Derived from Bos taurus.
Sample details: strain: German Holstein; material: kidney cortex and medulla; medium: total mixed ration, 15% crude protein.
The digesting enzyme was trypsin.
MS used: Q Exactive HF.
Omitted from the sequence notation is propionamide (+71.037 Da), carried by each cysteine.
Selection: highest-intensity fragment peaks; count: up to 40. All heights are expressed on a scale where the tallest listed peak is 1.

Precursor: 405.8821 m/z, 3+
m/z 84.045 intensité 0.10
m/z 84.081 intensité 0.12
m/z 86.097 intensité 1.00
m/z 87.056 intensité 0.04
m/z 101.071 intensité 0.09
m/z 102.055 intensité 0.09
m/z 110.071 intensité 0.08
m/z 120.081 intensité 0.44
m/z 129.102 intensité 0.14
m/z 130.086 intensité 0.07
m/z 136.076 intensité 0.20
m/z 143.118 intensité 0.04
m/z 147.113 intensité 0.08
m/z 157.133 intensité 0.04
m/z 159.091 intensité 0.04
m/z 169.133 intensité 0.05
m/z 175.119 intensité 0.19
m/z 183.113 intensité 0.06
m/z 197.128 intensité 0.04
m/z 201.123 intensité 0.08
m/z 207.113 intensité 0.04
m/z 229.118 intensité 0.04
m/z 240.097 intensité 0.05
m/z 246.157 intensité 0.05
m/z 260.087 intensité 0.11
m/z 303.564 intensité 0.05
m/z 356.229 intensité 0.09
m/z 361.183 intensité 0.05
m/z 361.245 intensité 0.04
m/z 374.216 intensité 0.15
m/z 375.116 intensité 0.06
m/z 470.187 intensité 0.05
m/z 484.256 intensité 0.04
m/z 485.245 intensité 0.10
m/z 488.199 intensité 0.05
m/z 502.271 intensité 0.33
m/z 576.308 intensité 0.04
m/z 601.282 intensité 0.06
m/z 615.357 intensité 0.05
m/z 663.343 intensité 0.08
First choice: LDSGDLLQQAR
Conf.: 0.99
Molecular formula: C50H86N16O19
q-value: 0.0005
Observed mass: 1214.624 Da
Fragment matches:
m/z 84.045 intensité 0.10 [imm. Q-17]
m/z 84.081 intensité 0.12 [none]
m/z 86.097 intensité 1.00 [imm. L/I]
m/z 87.056 intensité 0.04 [none]
m/z 101.071 intensité 0.09 [imm. Q]
m/z 102.055 intensité 0.09 [none]
m/z 110.071 intensité 0.08 [none]
m/z 120.081 intensité 0.44 [none]
m/z 129.102 intensité 0.14 [none]
m/z 130.086 intensité 0.07 [none]
m/z 136.076 intensité 0.20 [none]
m/z 143.118 intensité 0.04 [none]
m/z 147.113 intensité 0.08 [none]
m/z 157.133 intensité 0.04 [none]
m/z 159.091 intensité 0.04 [none]
m/z 169.133 intensité 0.05 [none]
m/z 175.119 intensité 0.19 [y1]
m/z 183.113 intensité 0.06 [none]
m/z 197.128 intensité 0.04 [none]
m/z 201.123 intensité 0.08 [a2]
m/z 207.113 intensité 0.04 [none]
m/z 229.118 intensité 0.04 [b2]
m/z 240.097 intensité 0.05 [none]
m/z 246.157 intensité 0.05 [y2]
m/z 260.087 intensité 0.11 [internal DSG]
m/z 303.564 intensité 0.05 [none]
m/z 356.229 intensité 0.09 [none]
m/z 361.183 intensité 0.05 [none]
m/z 361.245 intensité 0.04 [none]
m/z 374.216 intensité 0.15 [y3]
m/z 375.116 intensité 0.06 [internal DSGD]
m/z 470.187 intensité 0.05 [b5-18]
m/z 484.256 intensité 0.04 [none]
m/z 485.245 intensité 0.10 [y4-17]
m/z 488.199 intensité 0.05 [b5]
m/z 502.271 intensité 0.33 [y4]
m/z 576.308 intensité 0.04 [none]
m/z 601.282 intensité 0.06 [b6]
m/z 615.357 intensité 0.05 [y5]
m/z 663.343 intensité 0.08 [none]